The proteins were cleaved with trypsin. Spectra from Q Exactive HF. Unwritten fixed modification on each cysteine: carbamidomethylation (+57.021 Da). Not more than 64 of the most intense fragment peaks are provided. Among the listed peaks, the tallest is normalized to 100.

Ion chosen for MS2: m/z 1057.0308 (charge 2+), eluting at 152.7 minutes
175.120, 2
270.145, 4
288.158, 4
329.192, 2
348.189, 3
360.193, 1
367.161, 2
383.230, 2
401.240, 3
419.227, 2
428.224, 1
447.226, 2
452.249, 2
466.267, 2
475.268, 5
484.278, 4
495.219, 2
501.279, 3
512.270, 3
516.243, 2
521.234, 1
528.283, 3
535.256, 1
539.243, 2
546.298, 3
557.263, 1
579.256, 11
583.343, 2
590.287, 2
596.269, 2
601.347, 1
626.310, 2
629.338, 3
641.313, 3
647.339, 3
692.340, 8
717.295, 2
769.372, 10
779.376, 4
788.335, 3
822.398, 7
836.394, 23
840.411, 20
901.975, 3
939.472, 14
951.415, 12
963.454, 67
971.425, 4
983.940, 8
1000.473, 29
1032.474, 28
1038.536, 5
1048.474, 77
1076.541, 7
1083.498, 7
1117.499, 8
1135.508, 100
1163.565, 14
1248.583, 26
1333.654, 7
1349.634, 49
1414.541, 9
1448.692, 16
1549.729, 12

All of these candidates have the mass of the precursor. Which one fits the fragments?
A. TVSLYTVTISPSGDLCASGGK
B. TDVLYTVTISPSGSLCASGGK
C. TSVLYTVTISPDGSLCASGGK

Which one? C, TSVLYTVTISPDGSLCASGGK. Count of matched b and y ions: 13 for A, 6 for B and 15 for C.

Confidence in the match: 99%
Fragment matches: 270.145 b3-H2O, 288.158 b3, 348.189 y4, 383.230 b4-H2O, 401.240 b4, 419.227 y5, 546.298 b5-H2O, 579.256 y6, 647.339 b6-H2O, 692.340 y7, 779.376 y8, 836.394 y9, 951.415 y10, 1048.474 y11, 1117.499 y12-H2O, 1135.508 y12, 1248.583 y13, 1349.634 y14, 1448.692 y15, 1549.729 y16